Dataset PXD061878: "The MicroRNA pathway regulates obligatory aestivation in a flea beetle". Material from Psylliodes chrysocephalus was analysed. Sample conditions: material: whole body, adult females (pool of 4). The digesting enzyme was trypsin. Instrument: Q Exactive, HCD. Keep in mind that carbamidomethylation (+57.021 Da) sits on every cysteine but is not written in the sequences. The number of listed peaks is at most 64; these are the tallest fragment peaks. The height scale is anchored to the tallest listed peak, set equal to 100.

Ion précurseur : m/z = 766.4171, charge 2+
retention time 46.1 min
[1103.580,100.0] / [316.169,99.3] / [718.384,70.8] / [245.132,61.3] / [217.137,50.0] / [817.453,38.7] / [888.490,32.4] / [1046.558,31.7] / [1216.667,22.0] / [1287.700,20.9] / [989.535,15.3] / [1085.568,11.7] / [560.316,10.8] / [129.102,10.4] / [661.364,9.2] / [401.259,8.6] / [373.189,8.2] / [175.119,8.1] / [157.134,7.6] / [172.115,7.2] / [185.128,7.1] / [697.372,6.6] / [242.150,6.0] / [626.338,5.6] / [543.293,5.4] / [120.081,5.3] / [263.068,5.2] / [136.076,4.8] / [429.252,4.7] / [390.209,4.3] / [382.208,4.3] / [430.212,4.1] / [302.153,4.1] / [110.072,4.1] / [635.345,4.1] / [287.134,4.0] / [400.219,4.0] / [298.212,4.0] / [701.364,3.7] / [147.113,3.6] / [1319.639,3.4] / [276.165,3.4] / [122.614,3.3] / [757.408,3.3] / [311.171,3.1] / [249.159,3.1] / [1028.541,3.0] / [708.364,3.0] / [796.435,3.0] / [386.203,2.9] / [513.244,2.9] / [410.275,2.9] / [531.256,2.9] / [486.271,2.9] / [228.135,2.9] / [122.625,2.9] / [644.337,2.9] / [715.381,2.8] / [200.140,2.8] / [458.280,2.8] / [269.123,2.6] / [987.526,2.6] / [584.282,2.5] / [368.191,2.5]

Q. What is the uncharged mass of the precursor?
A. First m/z − 1.00728, then × 2: 1530.820 Da.

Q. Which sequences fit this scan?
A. MLALGGTAVGTGLNTR
Posterior probability: 0.99

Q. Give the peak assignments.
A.
  175.12 y1 +R
  276.17 y2 +T
  390.21 y3 +N
  560.32 y5 +GL
  661.36 y6 +T
  718.38 y7 +G
  817.45 y8 +V
  888.49 y9 +A
  989.54 y10 +T
  1046.56 y11 +G
  1103.58 y12 +G
  1216.67 y13 +L
  1287.70 y14 +A
  245.13 b2 +ML
  316.17 b3 +A
  429.25 b4 +L
  486.27 b5 +G
  543.29 b6 +G
  644.34 b7 +T
  715.38 b8 +A
  1028.54 y11-H2O
  1085.57 y12-H2O
  635.35 y14-H2O++
  626.34 b7-H2O
  697.37 b8-H2O
  796.44 b9-H2O
  217.14 a2
  401.26 a4
  458.28 a5
  757.41 precursor-H2O++
  157.13 internal-LA-CO
  185.13 internal-LA
  200.14 internal-LN-CO
  228.14 internal-LN
  242.15 internal-ALG
  287.13 internal-GGTA
  298.21 internal-LAL
  386.20 internal-TGLN

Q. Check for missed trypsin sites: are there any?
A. There are none.

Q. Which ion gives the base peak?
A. The ion y12 accounts for m/z 1103.580: the last 12 residues (GGTAVGTGLNTR), charge 1+.

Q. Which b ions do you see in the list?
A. b2, b3, b4, b5, b6, b7 and b8.